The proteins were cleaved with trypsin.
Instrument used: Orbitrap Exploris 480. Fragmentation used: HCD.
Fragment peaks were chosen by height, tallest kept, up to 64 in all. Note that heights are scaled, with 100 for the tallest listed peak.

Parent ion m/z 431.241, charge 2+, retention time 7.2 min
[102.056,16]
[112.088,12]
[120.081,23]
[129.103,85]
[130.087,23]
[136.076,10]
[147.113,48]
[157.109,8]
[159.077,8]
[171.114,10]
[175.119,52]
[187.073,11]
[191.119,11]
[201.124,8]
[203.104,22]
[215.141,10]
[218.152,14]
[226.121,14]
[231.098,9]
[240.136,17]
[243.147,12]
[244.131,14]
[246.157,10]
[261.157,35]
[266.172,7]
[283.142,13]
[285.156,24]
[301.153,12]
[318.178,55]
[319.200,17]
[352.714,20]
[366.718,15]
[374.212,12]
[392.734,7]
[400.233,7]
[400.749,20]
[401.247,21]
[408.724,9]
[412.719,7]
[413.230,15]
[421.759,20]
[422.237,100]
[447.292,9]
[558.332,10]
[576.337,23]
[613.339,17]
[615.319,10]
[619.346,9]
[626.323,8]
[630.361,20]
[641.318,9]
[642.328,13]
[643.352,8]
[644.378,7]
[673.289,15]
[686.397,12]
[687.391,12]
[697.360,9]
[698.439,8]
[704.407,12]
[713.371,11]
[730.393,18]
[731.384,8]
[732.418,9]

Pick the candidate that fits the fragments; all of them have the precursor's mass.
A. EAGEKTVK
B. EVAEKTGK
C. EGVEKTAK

Choice C (EGVEKTAK). Compare the matched b and y ions: 3 for A, 3 for B and 8 for C.

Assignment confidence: 99%
Annotated peaks: {"y1": 147.113, "y2": 218.152, "y3": 319.200, "y4": 447.292, "y5": 576.337, "y7": 732.418, "y7(2+)": 366.718, "b2": 187.073, "y1-H2O": 129.103, "y1-NH3": 130.087, "y2-NH3": 201.124, "y4-H2O(2+)": 215.141, "y5-H2O": 558.332, "b6-H2O": 626.323, "b7-H2O": 697.360, "a1": 102.056, "a2": 159.077, "precursor-H2O(2+)": 422.237}